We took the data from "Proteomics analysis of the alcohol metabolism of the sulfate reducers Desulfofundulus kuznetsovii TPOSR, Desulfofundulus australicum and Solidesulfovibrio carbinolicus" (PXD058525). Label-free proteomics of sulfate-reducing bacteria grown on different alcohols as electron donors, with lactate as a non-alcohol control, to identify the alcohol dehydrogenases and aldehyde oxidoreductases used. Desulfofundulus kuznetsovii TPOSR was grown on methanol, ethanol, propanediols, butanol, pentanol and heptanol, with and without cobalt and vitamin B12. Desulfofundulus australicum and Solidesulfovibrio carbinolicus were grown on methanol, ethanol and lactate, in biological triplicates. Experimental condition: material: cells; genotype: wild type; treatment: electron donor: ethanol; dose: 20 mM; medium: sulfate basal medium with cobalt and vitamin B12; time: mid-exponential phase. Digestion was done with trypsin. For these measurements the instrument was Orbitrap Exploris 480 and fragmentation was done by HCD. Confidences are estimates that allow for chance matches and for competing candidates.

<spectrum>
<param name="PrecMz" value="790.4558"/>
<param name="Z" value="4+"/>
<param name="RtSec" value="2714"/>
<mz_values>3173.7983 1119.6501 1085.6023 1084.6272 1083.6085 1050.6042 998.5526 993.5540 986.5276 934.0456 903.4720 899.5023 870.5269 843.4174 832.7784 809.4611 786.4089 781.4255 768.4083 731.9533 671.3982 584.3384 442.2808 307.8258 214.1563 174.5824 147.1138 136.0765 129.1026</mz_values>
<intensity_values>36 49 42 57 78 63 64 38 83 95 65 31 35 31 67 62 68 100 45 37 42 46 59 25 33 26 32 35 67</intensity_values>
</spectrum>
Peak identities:
| m/z | ion |
|---|---|
| 442.2808 | y4 |
| 786.4089 | y7 |
| 899.5023 | y8 |
| 986.5276 | y9 |
| 1085.6023 | y10 |
| 934.0456 | y18^2 |
| 998.5526 | y19^2 |
| 1083.6085 | y21^2 |
| 584.3384 | b6 |
| 809.4611 | b9 |
| 993.5540 | b11 |
| 1050.6042 | b12 |
| 768.4083 | y7-H2O |
Peptide call: GIKVDAPGAIAGIEGAGLIEKIVSIDQTPIGR
Est. probability: 90%
Next best: none
PTMs: none | Precursor error: +7.3 ppm | Matched intensity: 51% | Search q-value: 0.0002 | From protein: UvrABC system protein A (C3Y92_07605, A0A4P6HMB8) | Precursor neutral mass: 3157.794 Da | Order not shown by the fragments: G1-A6, P7-A9, I10-A11, G15-I22, D26-T28, P29-R32